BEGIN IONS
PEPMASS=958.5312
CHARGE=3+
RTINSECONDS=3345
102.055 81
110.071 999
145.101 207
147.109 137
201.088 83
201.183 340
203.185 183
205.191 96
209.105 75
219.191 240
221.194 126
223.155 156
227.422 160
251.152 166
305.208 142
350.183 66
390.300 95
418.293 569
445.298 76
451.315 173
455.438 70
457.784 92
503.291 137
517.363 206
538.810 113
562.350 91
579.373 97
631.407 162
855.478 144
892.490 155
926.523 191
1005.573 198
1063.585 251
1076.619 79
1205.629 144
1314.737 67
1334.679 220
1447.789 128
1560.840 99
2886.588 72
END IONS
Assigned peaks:
451.315: y1
579.373: y2
855.478: y4
926.523: y5
1063.585: y6
418.293: b1
517.363: b2
631.407: b3
892.490: b5
1005.573: b6
1076.619: b7
1205.629: b8
1334.679: b9
1447.789: b10
1560.840: b11
562.350: y2-NH3
390.300: a1
201.088: int(AE)
223.155: int(LH-CO)
251.152: int(LH)
102.055: E immonium
110.071: H immonium
First choice: (itraq8)-LVNTC(cam)LAEELLHIHAFEQK(itraq8)
Estimated probability: 0.99
PTMs: an iTRAQ 8-plex tag on the N-terminus, carbamidomethylation on C5 and an iTRAQ 8-plex tag on K19
Calculated mass: 2872.5731 Da
Mass error: -0.4 ppm
Explained intensity: 65%
Source protein: BolA-like protein 2 (BOLA2B, A0A452FYK7)
Location: 55-73
Organism: Capra hircus
Neutral mass: 2872.572 Da

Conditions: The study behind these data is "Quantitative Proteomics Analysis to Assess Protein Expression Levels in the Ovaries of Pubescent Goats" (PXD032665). organism=Capra hircus. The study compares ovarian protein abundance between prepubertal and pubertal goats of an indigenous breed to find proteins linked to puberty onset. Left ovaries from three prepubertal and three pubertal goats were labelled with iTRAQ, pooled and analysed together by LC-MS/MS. The sample: strain: Anhui white goat; material: ovary; itraq mix: prepubertal and pubertal ovaries. Digestion: trypsin. The data come from Q Exactive HF.